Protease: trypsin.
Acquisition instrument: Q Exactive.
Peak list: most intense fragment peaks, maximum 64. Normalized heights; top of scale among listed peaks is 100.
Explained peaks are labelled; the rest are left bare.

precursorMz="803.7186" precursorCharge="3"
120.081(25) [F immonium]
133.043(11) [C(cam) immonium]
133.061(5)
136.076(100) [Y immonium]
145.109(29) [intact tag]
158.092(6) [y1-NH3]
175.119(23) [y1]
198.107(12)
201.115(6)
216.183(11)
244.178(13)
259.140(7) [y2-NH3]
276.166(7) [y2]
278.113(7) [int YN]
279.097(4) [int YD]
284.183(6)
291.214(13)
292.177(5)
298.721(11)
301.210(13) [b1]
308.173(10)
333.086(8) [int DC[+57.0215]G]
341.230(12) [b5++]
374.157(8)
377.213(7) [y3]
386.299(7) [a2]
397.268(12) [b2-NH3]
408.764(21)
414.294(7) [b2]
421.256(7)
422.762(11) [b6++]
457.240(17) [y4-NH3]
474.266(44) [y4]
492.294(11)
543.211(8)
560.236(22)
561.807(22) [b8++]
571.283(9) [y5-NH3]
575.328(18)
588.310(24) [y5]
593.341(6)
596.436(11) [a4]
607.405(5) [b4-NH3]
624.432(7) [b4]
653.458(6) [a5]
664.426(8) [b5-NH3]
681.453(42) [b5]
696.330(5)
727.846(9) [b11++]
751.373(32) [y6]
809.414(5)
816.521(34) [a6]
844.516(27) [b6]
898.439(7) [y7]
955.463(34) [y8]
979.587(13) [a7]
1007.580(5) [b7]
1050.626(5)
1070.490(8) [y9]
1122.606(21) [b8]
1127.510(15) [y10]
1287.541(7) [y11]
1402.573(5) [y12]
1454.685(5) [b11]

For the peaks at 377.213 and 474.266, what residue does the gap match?
The gap comes to 97.053. The residue that fits is proline (P), residue mass 97.053.

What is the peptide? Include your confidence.
[+144.1021]-RIPLGYYDC[+57.0215]GDGFYNPTTR, 0.99

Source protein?
MORN repeat-containing protein 5 (Morn5, Q9DAI9), residues 115 to 133.